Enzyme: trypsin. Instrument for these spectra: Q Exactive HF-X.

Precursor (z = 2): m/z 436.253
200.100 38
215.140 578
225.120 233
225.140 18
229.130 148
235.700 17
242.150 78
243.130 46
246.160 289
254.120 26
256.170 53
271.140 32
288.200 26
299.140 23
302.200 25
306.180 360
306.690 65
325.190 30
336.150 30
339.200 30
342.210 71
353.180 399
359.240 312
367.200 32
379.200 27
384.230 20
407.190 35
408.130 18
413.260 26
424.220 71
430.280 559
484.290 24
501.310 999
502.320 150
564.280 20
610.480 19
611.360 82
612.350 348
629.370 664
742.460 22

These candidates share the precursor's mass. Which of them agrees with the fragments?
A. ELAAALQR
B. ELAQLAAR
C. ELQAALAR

Candidate C. Matching the b and y ions to the spectrum gives 3 for A, 5 for B and 7 for C.

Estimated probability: 99%
Fragment assignments: 215.140 a2 | 225.120 b2-H2O | 229.130 y2-NH3 | 242.150 int LQ | 243.130 b2 | 246.160 y2 | 271.140 int QAA | 342.210 y3-NH3 | 353.180 b3-H2O | 359.240 y3 | 424.220 b4-H2O | 430.280 y4 | 484.290 y5-NH3 | 501.310 y5 | 612.350 y6-NH3 | 629.370 y6 | 742.460 y7